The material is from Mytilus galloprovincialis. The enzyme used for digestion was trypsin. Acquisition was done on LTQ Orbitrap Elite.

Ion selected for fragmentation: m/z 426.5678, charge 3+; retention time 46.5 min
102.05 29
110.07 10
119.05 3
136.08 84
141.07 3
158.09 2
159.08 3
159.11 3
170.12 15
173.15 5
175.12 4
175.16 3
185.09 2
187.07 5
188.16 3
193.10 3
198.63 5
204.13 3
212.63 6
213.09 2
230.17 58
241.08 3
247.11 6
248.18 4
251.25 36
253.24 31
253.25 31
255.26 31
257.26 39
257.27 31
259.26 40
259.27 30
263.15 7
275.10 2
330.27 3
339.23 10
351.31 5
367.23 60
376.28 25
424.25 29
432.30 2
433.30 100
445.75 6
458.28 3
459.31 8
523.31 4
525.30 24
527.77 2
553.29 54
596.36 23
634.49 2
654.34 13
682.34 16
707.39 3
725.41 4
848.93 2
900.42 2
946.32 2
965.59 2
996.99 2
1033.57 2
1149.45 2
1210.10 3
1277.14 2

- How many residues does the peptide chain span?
  It contains 7 residues.

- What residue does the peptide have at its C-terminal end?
  The residue is lysine (K).

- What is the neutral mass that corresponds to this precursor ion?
  First m/z − 1.00728, then × 3: 1276.682 Da.

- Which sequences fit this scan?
  #1 [TMT6plex]-HGEEYGK[TMT6plex] (confidence 99%)

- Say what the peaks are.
  m/z 433.30: y(2)
m/z 136.08: Y immonium
m/z 367.23: b(1)
m/z 230.17: cleaved tag
m/z 553.29: b(3)
m/z 102.05: E immonium
m/z 424.25: b(2)
m/z 376.28: y(1)
m/z 525.30: a(3)
m/z 596.36: y(3)
m/z 682.34: b(4)
m/z 654.34: a(4)
m/z 110.07: H immonium
m/z 339.23: a(1)
m/z 212.63: b(2)(2+)
m/z 187.07: internal-GE
m/z 725.41: y(4)
m/z 707.39: y(4)-H2O
m/z 159.08: internal-GE-CO

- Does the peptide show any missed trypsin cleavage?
  Missed cleavages: none.